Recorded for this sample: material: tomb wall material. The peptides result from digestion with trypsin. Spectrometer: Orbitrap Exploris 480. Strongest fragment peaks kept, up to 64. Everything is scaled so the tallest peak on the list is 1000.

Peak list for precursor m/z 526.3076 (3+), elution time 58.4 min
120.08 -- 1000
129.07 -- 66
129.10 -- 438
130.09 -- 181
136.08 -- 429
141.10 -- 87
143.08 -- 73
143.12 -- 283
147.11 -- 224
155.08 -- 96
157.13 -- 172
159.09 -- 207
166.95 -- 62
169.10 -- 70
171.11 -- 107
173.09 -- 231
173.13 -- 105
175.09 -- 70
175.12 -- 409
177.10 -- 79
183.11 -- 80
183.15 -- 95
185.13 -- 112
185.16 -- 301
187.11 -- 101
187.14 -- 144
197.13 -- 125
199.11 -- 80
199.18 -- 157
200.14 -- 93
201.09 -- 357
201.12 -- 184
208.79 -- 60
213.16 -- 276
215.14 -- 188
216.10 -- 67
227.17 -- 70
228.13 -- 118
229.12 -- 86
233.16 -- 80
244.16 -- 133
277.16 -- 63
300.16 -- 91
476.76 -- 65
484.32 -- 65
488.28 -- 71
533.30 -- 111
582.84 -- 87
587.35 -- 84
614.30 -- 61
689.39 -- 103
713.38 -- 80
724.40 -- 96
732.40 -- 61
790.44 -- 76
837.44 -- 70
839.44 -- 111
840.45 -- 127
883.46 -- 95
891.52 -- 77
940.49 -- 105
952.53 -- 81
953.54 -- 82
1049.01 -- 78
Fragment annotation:
147.11	y1
488.28	y5
587.35	y6
724.40	y7
839.44	y8
952.53	y9
476.76	y9 2+
533.30	y10 2+
582.84	y11 2+
201.09	b2
300.16	b3
129.10	y1-H2O
130.09	y1-NH3
173.09	a2
953.54	y9 isotope
Interpretation: AEVLVLIDHVGGQVK
Match probability: 99%
Competing matches: none in contention
Modified residues: none | Chemical formula: C71H121N19O21 | Precursor error: +1.6 ppm | Intensity explained: 25% | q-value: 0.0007 | Residues whose order the peaks leave open: A1-E2, G11-V14